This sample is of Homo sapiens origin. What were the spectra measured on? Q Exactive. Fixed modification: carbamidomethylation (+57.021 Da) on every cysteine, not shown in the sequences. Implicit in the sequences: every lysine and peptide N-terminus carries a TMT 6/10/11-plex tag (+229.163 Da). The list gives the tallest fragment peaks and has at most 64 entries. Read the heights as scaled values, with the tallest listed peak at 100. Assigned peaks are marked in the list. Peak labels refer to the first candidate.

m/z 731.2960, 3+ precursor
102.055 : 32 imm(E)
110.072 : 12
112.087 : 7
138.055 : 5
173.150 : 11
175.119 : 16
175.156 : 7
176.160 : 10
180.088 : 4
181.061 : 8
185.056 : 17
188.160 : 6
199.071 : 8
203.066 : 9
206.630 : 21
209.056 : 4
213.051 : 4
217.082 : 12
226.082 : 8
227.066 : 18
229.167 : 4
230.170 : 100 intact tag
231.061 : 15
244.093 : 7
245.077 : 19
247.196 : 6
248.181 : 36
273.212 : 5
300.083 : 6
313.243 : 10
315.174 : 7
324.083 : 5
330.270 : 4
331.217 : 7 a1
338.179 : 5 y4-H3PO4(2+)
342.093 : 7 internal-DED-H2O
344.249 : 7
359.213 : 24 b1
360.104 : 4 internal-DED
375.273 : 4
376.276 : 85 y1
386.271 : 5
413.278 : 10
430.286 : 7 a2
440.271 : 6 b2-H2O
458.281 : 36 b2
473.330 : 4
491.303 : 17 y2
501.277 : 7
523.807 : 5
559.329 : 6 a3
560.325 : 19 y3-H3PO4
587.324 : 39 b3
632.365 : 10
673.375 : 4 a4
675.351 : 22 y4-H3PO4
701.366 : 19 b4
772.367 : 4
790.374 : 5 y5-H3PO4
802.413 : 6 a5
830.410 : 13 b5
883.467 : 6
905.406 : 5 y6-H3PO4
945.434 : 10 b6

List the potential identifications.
{"EVENEDEDDDDS(+79.97)DK": 0.99}

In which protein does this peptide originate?
BRCA2 and CDKN1A-interacting protein (BCCIP, Q9P287), residues 31 to 44.

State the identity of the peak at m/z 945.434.
The ion at m/z 945.434 is b6, corresponding to the first 6 residues (EVENED), charge 1+.

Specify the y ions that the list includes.
y1 and y2.